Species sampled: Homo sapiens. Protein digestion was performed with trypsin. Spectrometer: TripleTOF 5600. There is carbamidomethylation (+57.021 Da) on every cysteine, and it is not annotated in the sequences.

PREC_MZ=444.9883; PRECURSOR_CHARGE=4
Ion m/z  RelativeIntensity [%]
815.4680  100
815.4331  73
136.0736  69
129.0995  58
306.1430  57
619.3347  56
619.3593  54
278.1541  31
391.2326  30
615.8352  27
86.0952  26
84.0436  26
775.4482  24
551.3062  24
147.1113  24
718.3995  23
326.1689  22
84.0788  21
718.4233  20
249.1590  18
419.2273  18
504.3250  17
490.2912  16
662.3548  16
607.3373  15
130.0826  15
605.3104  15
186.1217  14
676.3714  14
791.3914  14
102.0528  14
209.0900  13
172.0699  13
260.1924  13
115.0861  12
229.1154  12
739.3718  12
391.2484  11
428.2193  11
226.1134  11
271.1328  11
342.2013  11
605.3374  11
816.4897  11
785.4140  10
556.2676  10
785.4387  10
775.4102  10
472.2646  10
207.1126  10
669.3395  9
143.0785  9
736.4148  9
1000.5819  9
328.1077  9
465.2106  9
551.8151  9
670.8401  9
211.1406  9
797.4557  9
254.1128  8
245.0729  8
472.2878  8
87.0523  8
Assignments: immonium E-H2O at 84.0436, immonium L/I at 86.0952, a2 at 115.0861, immonium Y at 136.0736, y1 at 147.1113, y2 at 260.1924, a3 at 278.1541, b3 at 306.1430, int PLD at 326.1689, a4 at 391.2326, b4 at 419.2273, y4 at 490.2912, y10++ at 551.3062, y5 at 605.3104, y11++ at 615.8352, int PLDETL at 669.3395, y6 at 718.3995, y13++ at 736.4148, y7-H2O at 797.4557, y9 at 1000.5819
Assignment: AAYLQETGKPLDETLK
Estimated probability: 0.99
Mods: none
Matched intensity: 36%
Backbone bonds with an ion: 10 of 15
Protein: Annexin A1 (ANXA1, P04083)
Position in protein: 82-97
Order not shown by the fragments: A1-Y3, G8-P10, E13-T14